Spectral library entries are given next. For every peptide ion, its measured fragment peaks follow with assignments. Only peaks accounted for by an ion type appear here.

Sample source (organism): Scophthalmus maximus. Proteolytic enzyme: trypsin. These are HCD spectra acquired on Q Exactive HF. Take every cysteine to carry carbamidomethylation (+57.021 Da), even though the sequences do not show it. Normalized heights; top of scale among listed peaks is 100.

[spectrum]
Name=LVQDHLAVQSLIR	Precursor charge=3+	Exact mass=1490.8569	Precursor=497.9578
110.071 (22) [imm. H]; 175.119 (53) [y1]; 185.164 (100) [a2]; 213.160 (26) [b2]; 288.201 (13) [y2]; 488.325 (56) [y4]; 518.819 (34) [y9^2+]; 576.334 (13) [y10^2+]; 616.376 (37) [y5]; 631.354 (43) [y11-H2O^2+]
631.849 (70) [y11-NH3^2+]; 640.363 (15) [y11^2+]; 689.891 (34) [y12^2+]; 715.448 (26) [y6]; 786.486 (52) [y7]; 899.575 (22) [y8]
Est. probability: 0.99

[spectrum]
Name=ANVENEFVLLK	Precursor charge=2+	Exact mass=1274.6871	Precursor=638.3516
120.081 (12) [imm. F]; 129.102 (12) [y1-H2O]; 130.086 (7) [y1-NH3]; 147.113 (21) [y1]; 158.092 (5) [a2]; 169.061 (22) [b2-NH3]; 186.087 (100) [b2]; 186.124 (11) [internal NV-CO]; 199.180 (6) [internal LL-CO]; 201.124 (8) [internal VE-CO]
214.118 (4) [internal NV]; 227.176 (4) [internal LL]; 229.118 (10) [internal VE]; 244.093 (4) [internal EN]; 257.162 (4) [a3]; 260.197 (12) [y2]; 268.129 (5) [b3-NH3]; 285.156 (14) [b3]; 343.162 (3) [internal NVE]; 373.281 (22) [y3]
391.163 (5) [internal NEF]; 397.174 (4) [b4-NH3]; 472.349 (8) [y4]; 490.230 (6) [internal NEFV]; 619.419 (13) [y5]; 748.463 (11) [y6]; 862.503 (46) [y7]; 973.536 (8) [y8-H2O]; 974.521 (8) [y8-NH3]; 991.546 (63) [y8]
1090.613 (29) [y9]
Est. probability: 0.99